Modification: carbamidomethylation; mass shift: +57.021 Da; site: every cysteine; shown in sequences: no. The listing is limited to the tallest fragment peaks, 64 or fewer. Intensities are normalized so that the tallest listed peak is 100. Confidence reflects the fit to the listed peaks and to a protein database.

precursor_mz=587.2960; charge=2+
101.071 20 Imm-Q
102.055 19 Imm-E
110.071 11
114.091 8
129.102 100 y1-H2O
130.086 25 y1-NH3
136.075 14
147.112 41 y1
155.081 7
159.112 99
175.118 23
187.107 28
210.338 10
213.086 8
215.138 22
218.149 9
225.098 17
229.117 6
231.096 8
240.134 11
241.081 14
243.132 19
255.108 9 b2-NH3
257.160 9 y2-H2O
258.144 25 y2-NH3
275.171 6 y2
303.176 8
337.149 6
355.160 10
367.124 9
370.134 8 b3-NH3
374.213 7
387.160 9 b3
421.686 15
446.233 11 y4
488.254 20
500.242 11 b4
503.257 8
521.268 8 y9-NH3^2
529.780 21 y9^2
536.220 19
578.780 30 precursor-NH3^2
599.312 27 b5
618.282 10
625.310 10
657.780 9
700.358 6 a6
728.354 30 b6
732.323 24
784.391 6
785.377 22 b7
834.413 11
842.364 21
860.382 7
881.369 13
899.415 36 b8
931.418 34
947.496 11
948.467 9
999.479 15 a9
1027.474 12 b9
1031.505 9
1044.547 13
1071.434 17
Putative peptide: DRDIVEGNQK, 99%
PTMs: none; Molecular formula: C47H80N16O19; Error: -1.0 ppm; Intensity explained: 45%; Bonds covered: 8 of 9; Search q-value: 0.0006; Protein: Fimbrin (LOC116306387, A0A6P8J2J9); Measured neutral mass: 1172.577 Da

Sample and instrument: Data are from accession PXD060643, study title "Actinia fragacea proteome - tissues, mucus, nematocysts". The sample was prepared from Actinia fragacea. Conditions of this sample: extract: SDT buffer protein extract, trypsin digest. Protease: trypsin. Measured on Q Exactive HF.